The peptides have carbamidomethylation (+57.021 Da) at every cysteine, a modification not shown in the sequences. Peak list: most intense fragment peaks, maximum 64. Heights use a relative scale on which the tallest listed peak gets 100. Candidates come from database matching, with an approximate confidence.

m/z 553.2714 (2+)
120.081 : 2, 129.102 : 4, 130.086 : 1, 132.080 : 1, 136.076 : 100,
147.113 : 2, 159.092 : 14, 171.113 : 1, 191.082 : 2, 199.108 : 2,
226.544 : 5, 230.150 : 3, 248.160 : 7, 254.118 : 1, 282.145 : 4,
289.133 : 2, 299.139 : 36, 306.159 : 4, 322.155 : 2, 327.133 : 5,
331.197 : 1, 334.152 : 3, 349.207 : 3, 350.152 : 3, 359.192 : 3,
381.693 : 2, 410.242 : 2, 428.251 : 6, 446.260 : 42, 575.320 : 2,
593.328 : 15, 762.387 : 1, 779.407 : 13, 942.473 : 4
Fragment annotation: y1 +K 147.113, y2 +T 248.160, y3 +T 349.207, y4 +P 446.260, y5 +F 593.328, y6 +W 779.407, y7 +Y 942.473, b2 +YY 327.133, y1-H2O 129.102, y1-NH3 130.086, y2-H2O 230.150, y3-H2O 331.197, y4-H2O 428.251, y5-H2O 575.320, y6-NH3 762.387, y6-NH3^2 381.693, a2 299.139, internal-PT-CO 171.113, internal-PT 199.108, internal-WF-CO 306.159, internal-YW-CO 322.155, internal-WF 334.152, internal-YW 350.152, F immonium 120.081, Y immonium 136.076, W immonium 159.092
Candidate peptides:
* YYWFPTTK - almost certain, 99%
Calculated monoisotopic mass: 1104.5280 Da
Explained intensity: 94%
Backbone bonds with an ion: 7 of 7
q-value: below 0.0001
From protein: Uncharacterized protein (Ferpe_1343, H9UD27)
Observed mass: 1104.528 Da
Stretches of unproven order: none

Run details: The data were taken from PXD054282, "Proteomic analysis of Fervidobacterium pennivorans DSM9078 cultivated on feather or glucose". The sample material stems from Fervidobacterium pennivorans DSM 9078. Cleavage enzyme: trypsin. Acquisition instrument: Orbitrap Exploris 480.